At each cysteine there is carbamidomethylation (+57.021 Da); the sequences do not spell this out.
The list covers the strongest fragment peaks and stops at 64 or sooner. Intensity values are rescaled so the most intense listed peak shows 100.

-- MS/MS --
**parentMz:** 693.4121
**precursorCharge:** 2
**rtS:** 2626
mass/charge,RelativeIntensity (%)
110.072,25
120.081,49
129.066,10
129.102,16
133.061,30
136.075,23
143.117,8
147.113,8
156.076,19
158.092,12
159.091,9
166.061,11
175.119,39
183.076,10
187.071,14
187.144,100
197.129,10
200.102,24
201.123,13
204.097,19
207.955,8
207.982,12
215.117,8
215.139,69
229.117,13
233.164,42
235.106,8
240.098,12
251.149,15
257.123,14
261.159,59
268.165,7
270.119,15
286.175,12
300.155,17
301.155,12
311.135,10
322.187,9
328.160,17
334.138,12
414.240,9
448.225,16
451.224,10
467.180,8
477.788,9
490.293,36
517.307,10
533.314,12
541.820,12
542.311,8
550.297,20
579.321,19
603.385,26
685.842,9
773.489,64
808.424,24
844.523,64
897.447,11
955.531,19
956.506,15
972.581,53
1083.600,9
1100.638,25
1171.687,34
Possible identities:
1. TLAQQAGLITTLR - firm, 99%
Monoisotopic mass: 1384.8038 Da | Intensity explained: 49% | Backbone bonds with an ion: 8 of 12 | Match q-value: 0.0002 | Neutral mass: 1384.810 Da | Residues the ladder does not order: T1-L2, G7-L8, T10-L12
Labelled peaks:
129.066 AG internal
158.092 y_1-NH3
175.119 y_1
187.144 a_2
197.129 b_2-H2O
200.102 AQ internal
215.139 b_2
257.123 QQ internal
268.165 b_3-H2O
286.175 b_3
328.160 AQQ internal
477.788 y_9-H2O^2
490.293 y_4
541.820 y_10-H2O^2
542.311 y_10-NH3^2
603.385 y_5
773.489 y_7
844.523 y_8
972.581 y_9
1083.600 y_10-NH3
1100.638 y_10
1171.687 y_11

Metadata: Proteolysis was carried out with trypsin. Which instrument and fragmentation? Q Exactive and HCD.